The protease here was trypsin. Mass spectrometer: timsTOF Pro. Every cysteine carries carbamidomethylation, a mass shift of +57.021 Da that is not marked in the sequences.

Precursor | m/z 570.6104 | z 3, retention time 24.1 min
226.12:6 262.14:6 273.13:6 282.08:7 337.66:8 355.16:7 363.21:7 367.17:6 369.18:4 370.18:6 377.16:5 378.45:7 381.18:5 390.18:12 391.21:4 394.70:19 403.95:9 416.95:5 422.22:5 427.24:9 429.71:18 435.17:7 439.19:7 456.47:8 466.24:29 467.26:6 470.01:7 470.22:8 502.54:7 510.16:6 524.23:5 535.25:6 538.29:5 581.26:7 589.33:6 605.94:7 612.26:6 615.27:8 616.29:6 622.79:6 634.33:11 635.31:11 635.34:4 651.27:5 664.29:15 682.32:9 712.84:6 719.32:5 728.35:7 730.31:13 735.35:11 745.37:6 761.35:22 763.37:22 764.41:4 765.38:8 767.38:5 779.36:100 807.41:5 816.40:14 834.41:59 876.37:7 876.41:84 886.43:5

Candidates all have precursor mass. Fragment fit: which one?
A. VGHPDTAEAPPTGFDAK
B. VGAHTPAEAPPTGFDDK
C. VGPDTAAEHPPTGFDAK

Answer: B, VGAHTPAEAPPTGFDDK. The matched b and y ions number 1 for A, 13 for B and 2 for C.

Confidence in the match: secure, 99%
Labelled peaks:
y_2 262.14
int GAHT 367.17
int PAEA 369.18
y_3 377.16
y_7-18^2 381.18
y_7^2 390.18
y_8-18^2 429.71
b_5 466.24
y_4 524.23
y_5 581.26
y_12^2 622.79
b_7 634.33
y_6-18 664.29
y_6 682.32
b_8-18 745.37
y_7-18 761.35
b_8 763.37
y_7 779.36
b_9-18 816.40
b_9 834.41
y_8 876.41